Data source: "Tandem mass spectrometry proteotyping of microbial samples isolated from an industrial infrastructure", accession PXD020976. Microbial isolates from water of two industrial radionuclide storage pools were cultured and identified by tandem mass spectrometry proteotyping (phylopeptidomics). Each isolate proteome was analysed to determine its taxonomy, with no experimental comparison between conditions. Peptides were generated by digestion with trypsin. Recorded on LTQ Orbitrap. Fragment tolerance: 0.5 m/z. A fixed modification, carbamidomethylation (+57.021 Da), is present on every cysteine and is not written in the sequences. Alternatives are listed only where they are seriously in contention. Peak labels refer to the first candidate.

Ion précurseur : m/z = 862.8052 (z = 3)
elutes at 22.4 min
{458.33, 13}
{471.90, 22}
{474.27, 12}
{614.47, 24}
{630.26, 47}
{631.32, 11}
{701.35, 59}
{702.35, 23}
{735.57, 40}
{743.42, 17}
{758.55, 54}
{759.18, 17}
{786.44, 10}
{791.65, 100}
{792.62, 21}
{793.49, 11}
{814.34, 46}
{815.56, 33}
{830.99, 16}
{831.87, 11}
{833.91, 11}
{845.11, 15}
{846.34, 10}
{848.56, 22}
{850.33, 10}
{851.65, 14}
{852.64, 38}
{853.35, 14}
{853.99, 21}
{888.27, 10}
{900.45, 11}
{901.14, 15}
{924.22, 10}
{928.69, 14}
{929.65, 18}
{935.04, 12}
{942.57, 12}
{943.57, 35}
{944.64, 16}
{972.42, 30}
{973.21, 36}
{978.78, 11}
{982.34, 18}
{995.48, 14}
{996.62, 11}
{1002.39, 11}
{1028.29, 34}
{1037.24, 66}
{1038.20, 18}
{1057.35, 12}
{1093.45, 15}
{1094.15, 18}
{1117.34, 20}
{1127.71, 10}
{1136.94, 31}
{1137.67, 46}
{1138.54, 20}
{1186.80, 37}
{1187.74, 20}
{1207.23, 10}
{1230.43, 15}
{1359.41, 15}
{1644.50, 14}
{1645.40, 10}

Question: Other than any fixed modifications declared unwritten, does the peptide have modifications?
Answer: Nope.

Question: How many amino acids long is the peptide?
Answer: Its length is 25 residues.

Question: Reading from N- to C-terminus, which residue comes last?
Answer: That is arginine (R).

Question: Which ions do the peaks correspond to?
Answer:
- 471.90: y9(2+)
- 474.27: y4
- 614.47: y12(2+)
- 630.26: y6
- 631.32: y6+i
- 701.35: y7
- 702.35: y7+i
- 735.57: y14(2+)
- 758.55: y22(3+)
- 791.65: y23(3+)
- 814.34: y8
- 900.45: y17(2+)
- 942.57: y9
- 943.57: b18(2+)
- 972.42: y19(2+)
- 1002.39: b10
- 1037.24: y20(2+)
- 1057.35: y10 or b21(2+)
- 1093.45: y21(2+)
- 1117.34: b11
- 1136.94: y22(2+)
- 1186.80: y23(2+)
- 1230.43: b12
- 1359.41: b13

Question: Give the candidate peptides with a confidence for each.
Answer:
1. TLVSIESGSKDIEGLDKIAGVVAER (99%)

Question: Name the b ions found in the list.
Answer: b10, b11, b12, b13 and b18.